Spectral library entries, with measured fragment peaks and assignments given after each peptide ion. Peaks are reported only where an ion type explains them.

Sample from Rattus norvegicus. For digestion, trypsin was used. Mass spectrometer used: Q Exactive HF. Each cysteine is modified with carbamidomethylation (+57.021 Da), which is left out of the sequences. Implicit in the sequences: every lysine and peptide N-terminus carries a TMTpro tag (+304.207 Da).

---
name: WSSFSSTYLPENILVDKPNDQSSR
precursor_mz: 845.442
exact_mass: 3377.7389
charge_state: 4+
mz: [120.081, 136.076, 199.108, 227.103, 305.214, 341.146, 454.230, 477.242, 491.294, 567.314, 578.326, 647.348, 665.358, 784.431, 794.416, 803.365, 812.427, 881.446, 899.458, 968.480, 986.490, 1069.528, 1087.538, 1232.589, 1235.667, 1250.603, 1350.694, 1363.686, 1449.762, 1562.846, 1675.932, 1789.973, 1919.016, 1929.985, 1999.048, 2016.069, 2129.154, 2292.214]
rel_int: [23, 35, 4, 6, 9, 13, 9, 11, 5, 4, 4, 12, 13, 4, 9, 24, 23, 4, 26, 11, 6, 34, 16, 10, 34, 12, 20, 9, 23, 35, 7, 17, 8, 5, 9, 100, 11, 4]
ann: ["immonium F", "immonium Y", "internal PE-CO", "internal PE", "intact tag", "internal PEN", "internal LPEN", "y4", "b1", "internal PENIL", "b2", "b3-H2O", "b3", "a4", "b4-H2O", "y7", "b4", "b5-H2O", "b5", "b6-H2O", "b6", "b7-H2O", "b7", "b8-H2O", "y8", "b8", "y9", "b9", "y10", "y11", "y12", "y13", "y14", "b14", "y15-NH3", "y15", "y16", "y17"]
Match confidence: 0.99